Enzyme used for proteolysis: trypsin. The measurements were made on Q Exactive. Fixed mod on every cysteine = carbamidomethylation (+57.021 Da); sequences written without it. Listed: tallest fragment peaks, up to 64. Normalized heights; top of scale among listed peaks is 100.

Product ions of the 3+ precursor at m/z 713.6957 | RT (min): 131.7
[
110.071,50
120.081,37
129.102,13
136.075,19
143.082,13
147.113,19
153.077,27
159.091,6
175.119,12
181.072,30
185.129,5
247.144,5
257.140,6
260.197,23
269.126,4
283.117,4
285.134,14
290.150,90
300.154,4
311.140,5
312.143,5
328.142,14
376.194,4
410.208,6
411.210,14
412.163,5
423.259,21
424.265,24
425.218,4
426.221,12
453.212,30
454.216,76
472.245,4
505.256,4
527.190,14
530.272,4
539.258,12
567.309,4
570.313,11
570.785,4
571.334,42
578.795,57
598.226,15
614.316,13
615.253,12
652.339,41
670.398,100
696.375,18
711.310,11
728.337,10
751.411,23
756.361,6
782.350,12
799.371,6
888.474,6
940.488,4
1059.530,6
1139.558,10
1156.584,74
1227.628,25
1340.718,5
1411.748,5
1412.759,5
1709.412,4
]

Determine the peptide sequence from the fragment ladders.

The 3+ precursor at m/z 713.6957 corresponds to a neutral mass of 2138.065 Da.

y ladder as read from the C-terminus, with water plus a proton (19.018) as the base:
y1 175.119: +156.101 = R
y3 376.194: +201.075 = possibly N + S
y4 539.258: +163.064 = Y
y5 652.339: +113.081 = L/I
y6 751.411: +99.072 = V
y7 888.474: +137.063 = H
y9 1059.530: +171.056 = possibly G + N
y10 1156.584: +97.054 = P
y11 1227.628: +71.044 = A
y12 1340.718: +113.090 = L/I
y13 1411.748: +71.030 = A
From the final y ion to the whole peptide (MH+): 727.32 = an unread stretch

Starting from a proton (1.007), the b series reads from the N-terminus:
b1 181.072: +180.065 = H with the terminal +43.01
b2 328.142: +147.070 = F
b(n) 615.253: +287.111 = possibly T + W
b(n) 728.337: +113.084 = L/I
b(n) 799.371: +71.034 = A

Together the steps give [Carbamyl]-HF[gap 287.111]LALAP[gap 171.056]HVLY[gap 201.075]R, with each open stretch written as its mass. L stands for leucine or isoleucine, which have the same mass.

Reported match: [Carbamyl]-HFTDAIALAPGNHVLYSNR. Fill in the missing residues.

TDA weighs 287.112, for the gap of 287.111.
GN weighs 171.064, for the gap of 171.056.
SN weighs 201.075, for the gap of 201.075.
The peptide's calculated mass is 2138.066 Da.

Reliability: 90%
Ion assignments: y10 1156.58, y10(2+) 578.80, imm(H) 110.07, y5 652.34, imm(F) 120.08, b1 181.07, a1 153.08, y11 1227.63, y6 751.41, imm(Y) 136.08, b2 328.14, y11(2+) 614.32, y1 175.12, y4 539.26, b5 615.25, y10-NH3 1139.56, b6 728.34, y9 1059.53, b7 799.37, y7 888.47, y13 M+1 1412.76, internal AI 185.13, y13 1411.75, y12 1340.72, y3 376.19, y9(2+) 530.27, internal PGN 269.13, internal DAI 300.15